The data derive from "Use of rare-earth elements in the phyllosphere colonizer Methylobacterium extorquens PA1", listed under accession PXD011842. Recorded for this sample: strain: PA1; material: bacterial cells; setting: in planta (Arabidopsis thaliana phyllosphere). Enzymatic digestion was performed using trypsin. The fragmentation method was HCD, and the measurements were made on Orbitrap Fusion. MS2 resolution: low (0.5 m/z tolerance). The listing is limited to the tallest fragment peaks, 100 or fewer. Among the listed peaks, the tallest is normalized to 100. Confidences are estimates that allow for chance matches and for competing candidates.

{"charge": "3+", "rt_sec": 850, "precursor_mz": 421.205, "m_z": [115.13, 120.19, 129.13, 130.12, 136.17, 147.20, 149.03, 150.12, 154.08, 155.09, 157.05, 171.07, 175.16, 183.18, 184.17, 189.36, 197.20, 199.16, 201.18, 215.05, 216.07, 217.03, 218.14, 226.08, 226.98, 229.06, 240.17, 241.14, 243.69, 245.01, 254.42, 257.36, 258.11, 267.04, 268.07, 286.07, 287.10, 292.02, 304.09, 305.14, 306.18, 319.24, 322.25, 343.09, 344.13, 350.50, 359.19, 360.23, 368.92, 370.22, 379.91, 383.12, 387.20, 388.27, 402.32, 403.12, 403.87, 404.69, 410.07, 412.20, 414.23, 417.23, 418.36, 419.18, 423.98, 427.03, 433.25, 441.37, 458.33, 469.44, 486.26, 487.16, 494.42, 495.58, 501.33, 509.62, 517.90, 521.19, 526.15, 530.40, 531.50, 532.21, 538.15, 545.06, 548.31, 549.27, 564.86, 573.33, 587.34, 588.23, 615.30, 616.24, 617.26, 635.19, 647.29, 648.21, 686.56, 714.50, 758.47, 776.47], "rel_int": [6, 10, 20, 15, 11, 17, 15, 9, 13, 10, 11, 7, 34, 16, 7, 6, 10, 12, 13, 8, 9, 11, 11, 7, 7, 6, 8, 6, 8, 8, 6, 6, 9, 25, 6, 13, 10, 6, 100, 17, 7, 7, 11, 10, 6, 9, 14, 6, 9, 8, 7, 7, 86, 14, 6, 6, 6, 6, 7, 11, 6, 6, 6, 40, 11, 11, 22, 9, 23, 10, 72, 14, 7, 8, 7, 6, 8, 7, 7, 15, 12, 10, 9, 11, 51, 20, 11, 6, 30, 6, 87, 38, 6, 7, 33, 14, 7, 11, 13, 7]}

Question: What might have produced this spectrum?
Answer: RTEVEVEDER (almost certain)

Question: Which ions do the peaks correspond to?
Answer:
y2	304.09
b5	615.30
b3	387.20
b4	486.26
y4	548.31
y3	419.18
b5 iso1	616.24
y1	175.16
y5	647.29
a1	129.13
y4 iso1	549.27
b4 iso1	487.16
y5 iso1	648.21
b3 iso1	388.27
a3	359.19
b2	258.11
b2-H2O	240.17
y6	776.47

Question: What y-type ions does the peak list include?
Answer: y1, y2, y3, y4, y5 and y6.

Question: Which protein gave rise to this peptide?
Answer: YsnF/AvaK domain-containing protein (KEC54_21560, A0AAX3WEJ3), residues 271 to 280; number of other genes with the same peptide: 2.